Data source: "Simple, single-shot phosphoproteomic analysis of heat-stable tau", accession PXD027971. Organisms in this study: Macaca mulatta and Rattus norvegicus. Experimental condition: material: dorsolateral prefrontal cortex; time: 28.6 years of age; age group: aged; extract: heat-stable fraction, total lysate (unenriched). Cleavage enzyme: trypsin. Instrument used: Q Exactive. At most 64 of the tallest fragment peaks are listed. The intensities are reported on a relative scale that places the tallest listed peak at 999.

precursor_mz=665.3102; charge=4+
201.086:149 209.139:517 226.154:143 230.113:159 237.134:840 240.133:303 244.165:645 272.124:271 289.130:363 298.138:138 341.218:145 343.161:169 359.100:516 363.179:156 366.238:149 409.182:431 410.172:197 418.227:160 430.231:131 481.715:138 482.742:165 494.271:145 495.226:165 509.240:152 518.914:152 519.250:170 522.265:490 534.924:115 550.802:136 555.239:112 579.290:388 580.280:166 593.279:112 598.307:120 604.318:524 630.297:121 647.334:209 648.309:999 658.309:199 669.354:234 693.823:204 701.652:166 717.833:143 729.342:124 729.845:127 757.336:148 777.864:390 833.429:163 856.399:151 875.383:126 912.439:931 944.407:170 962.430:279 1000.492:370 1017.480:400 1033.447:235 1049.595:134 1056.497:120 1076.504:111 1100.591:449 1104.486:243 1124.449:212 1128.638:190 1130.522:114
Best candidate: AAEAAAAPAESAAPAAGEEPSKEEGEPK with a sodium ion in place of a proton (+21.982 Da) (unlocalised) (low)
Precursor neutral mass: 2657.212 Da
Fragment annotation: 244.17 y2+; 777.86 y15++; 1000.49 y9+; 240.13 internal AAP; 962.43 b11+; 272.12 b3+; 1104.49 b13+; 1033.45 b12+; 693.82 y13++; 658.31 y12++; 519.25 y15+++ iso1; 944.41 b11-H2O+; 343.16 b4+; 701.65 y21+++; 230.11 internal SAA; 518.91 y15+++; 226.15 y2-H2O+; 430.23 y4+; 729.85 y14++ iso1; 875.38 b10+; 729.34 y14++; 555.24 internal PAAGEE; 1076.50 a13+